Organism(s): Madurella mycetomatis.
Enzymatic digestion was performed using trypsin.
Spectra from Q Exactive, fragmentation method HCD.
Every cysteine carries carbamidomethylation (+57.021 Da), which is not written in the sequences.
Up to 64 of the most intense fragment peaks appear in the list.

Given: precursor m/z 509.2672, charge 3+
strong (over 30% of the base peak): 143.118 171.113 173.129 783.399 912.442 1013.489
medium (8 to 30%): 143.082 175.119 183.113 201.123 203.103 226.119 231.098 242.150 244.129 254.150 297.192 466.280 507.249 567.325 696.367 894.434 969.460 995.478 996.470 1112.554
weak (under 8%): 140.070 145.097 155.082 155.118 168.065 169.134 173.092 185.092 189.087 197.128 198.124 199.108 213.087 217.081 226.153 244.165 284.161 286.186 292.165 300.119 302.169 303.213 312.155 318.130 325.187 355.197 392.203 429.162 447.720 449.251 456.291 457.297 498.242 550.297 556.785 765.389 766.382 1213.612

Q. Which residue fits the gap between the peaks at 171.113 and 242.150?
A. Gap: 71.037 | Match: alanine (A) | Residue mass: 71.037

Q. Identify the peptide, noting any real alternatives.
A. {"GLAATVTESETYKR": "99%"}

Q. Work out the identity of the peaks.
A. 143.082 (internal AA), 143.118 (a2+), 145.097 (internal AT-CO), 155.082 (internal AT-H2O), 171.113 (b2+), 173.092 (internal AT), 173.129 (internal TV-CO), 175.119 (y1+), 183.113 (internal TV-H2O), 189.087 (internal ES-CO), 201.123 (internal TV), 203.103 (internal TE-CO), 213.087 (internal TE-H2O), 217.081 (internal ES), 226.119 (internal AAT-H2O), 231.098 (internal TE), 242.150 (b3+), 244.129 (internal AAT), 284.161 (internal TVT-H2O), 286.186 (y2-NH3+), 292.165 (internal YK), 300.119 (internal TES-H2O), 302.169 (internal TVT), 303.213 (y2+), 318.130 (internal TES), 392.203 (y6++), 447.720 (y7-H2O++), 449.251 (y3-NH3+), 466.280 (y3+), 498.242 (y8-H2O++), 507.249 (y8++), 550.297 (y4-NH3+), 556.785 (y9++), 567.325 (y4+), 696.367 (y5+), 765.389 (y6-H2O+), 783.399 (y6+), 894.434 (y7-H2O+), 912.442 (y7+), 995.478 (y8-H2O+), 996.470 (y8-NH3+), 1013.489 (y8+), 1112.554 (y9+), 1213.612 (y10+)

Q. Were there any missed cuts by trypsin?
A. Count: 1. Location: after K13.